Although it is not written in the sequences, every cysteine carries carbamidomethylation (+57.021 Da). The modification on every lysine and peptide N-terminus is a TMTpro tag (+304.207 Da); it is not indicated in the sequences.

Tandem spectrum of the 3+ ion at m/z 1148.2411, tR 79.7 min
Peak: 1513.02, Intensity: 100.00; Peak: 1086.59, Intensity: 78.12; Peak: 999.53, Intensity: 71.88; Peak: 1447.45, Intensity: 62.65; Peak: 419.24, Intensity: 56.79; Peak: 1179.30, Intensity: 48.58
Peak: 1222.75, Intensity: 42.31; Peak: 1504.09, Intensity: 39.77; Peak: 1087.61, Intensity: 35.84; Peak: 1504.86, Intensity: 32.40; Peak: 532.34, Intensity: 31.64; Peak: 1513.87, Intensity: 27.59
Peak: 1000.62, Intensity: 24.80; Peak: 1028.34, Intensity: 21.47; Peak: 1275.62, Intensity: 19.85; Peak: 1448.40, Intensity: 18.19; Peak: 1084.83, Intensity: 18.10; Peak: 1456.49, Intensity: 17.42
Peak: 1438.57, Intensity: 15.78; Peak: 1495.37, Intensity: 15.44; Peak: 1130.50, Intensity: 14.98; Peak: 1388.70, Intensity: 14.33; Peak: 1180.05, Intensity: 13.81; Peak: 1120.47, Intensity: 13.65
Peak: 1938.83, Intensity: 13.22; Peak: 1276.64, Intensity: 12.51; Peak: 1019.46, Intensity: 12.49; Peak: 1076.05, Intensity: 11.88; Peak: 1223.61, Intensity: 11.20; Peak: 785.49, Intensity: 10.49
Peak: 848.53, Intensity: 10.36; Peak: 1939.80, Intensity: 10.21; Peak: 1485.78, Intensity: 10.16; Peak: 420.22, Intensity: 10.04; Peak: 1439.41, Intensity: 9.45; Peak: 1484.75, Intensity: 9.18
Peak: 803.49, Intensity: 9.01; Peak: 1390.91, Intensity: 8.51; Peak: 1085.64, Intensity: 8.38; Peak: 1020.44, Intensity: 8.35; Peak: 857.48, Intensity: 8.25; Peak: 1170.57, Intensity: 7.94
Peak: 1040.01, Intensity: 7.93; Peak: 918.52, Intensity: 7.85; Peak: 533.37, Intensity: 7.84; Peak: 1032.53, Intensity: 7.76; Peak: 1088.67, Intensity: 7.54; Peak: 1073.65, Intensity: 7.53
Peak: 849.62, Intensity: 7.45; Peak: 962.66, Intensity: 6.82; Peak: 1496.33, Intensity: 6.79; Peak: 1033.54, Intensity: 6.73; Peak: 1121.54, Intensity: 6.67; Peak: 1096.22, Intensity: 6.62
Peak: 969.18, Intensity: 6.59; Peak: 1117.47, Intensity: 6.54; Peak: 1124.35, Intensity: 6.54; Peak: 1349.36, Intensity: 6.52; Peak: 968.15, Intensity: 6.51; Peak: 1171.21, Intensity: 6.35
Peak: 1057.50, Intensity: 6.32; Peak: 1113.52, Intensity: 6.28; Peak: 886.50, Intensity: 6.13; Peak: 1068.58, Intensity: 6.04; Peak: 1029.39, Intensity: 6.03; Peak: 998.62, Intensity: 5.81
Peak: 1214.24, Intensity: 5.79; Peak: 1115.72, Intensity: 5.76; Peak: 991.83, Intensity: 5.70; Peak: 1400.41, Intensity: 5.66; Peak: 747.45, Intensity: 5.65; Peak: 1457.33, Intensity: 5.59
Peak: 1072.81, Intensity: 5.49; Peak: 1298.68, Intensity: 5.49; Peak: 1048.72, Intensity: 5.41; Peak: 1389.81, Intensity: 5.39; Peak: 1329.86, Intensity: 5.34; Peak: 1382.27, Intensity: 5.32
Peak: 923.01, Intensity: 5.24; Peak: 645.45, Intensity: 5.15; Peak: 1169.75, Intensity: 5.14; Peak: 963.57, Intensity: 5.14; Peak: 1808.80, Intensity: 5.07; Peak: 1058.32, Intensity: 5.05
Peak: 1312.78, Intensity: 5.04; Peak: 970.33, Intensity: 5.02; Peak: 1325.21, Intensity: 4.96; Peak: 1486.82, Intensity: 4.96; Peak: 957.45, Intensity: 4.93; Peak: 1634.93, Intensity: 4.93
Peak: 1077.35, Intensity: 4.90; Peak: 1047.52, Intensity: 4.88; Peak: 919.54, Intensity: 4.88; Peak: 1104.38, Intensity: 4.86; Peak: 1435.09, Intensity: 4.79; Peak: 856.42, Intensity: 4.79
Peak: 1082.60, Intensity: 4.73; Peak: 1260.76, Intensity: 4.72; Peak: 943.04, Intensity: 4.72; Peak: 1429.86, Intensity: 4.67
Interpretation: PGPTQTLSPN(+0.98)GENNNDIIQDNN(+0.98)GTIIPFR
Confidence: likely, 75%
Could also be: PGPTQTLSPNGENNN(+0.98)DIIQDNN(+0.98)GTIIPFR (long shot, 10%)
The site of the modification is ambiguous.
Source protein: Microtubule-associated protein RP/EB family member 2 (MAPRE2, Q15555) | Position in protein: 2-30
Peak assignments, taking the likeliest candidate:
1513.02 → b26 2+
1086.59 → b8
999.53 → b7
1447.45 → b25-H2O 2+
419.24 → y3
1179.30 → y21 2+
1222.75 → y22 2+
1087.61 → b8 iso1
532.34 → y4
1000.62 → b7 iso1
1028.34 → b17 2+
1275.62 → y11
1084.83 → b18 2+
1456.49 → b25 2+
1130.50 → y20 2+ or y10-NH3
1388.70 → y12
1276.64 → y11 iso1
1019.46 → b17-H2O 2+ or b17-NH3 2+
785.49 → b5 or y7-H2O
1485.78 → b12 iso1
420.22 → y3 iso1
1484.75 → b12
803.49 → y7
1390.91 → b24-H2O 2+
918.52 → y8
533.37 → y4 iso1
1032.53 → y9
1349.36 → b23 2+
886.50 → b6
1068.58 → b8-H2O
1298.68 → b10
1389.81 → y12 iso1
1329.86 → y24 2+
923.01 → y16 2+
645.45 → y5
1634.93 → b28 2+
919.54 → y8 iso1

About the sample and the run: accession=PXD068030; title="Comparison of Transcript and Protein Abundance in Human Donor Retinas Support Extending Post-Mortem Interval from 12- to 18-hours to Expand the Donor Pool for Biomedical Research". The sample originates from Homo sapiens. Sample details: material: retina (macular punch inferior to fovea); mixed in multiplex: post-mortem interval 12 h and 18 h, 7 donors; fraction: high pH fraction 21% acetonitrile. The digesting enzyme was trypsin. Fragment spectra were generated by CID and measured on Orbitrap Eclipse. Fragment m/z values are accurate only to about 0.5.